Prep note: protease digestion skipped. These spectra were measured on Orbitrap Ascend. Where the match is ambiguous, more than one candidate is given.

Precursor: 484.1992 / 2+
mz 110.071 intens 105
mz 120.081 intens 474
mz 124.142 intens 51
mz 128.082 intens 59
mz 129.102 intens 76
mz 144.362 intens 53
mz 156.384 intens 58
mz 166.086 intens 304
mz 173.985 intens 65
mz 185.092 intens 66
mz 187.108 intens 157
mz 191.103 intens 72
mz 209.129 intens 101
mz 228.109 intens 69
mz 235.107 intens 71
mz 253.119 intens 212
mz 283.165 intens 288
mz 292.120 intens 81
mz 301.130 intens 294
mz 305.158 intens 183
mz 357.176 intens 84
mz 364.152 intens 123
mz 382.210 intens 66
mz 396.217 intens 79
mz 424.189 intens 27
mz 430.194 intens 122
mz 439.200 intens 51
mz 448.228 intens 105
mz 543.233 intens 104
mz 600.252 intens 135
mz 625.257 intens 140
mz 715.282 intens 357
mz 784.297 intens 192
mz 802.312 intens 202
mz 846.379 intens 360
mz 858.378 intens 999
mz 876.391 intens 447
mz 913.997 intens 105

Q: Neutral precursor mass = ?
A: Result 966.384 Da; calc: (m/z − 1.00728) × 2.

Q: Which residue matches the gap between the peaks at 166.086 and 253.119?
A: The residue matching the gap of 87.033 is serine (S), residue mass 87.032.

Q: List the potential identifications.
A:
- YHGNAGDSF (prob. 0.99)

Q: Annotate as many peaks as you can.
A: immonium H at 110.071; immonium F at 120.081; y1 at 166.086; y2-H2O at 235.107; y2 at 253.119; b6-NH3²⁺ at 292.120; b2 at 301.130; b5 at 543.233; b6 at 600.252; b7 at 715.282; b8-H2O at 784.297; b8 at 802.312

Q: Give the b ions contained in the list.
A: b2, b5, b6, b7 and b8.

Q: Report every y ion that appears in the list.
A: y1 and y2.